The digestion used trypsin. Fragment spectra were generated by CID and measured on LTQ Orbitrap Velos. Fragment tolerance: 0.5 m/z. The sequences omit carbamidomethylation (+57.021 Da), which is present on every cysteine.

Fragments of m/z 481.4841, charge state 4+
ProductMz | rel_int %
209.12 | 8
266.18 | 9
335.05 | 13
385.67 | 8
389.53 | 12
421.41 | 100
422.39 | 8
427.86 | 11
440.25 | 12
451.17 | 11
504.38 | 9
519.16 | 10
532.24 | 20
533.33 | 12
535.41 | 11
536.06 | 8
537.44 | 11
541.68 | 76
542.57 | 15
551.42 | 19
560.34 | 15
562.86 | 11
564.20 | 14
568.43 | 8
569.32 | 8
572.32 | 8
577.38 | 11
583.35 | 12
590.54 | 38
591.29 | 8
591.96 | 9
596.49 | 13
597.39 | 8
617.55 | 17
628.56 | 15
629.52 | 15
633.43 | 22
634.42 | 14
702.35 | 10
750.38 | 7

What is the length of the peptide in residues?
Length: 16 residues.

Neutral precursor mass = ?
1921.907 Da, which is the difference m/z − 1.00728 multiplied by 4.

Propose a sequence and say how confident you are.
1) HQEHK(+8)GEIDAHEDSFK(+8), 0.99

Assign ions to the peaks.
y7++	421.41
b14+++ or b9++	541.68
b15+++	590.54
y5+	633.43
b4+	532.24
y11++	628.56
b5++	335.05
y3+	389.53
y9++	535.41
b7++	427.86
b10++	577.38
b2+	266.18
y4+	504.38

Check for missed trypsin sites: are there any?
None present.

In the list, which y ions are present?
y3, y4, y5, y7, y9 and y11.

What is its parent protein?
Spectrin alpha chain, non-erythrocytic 1 (Sptan1, P16546), residues 403 to 418.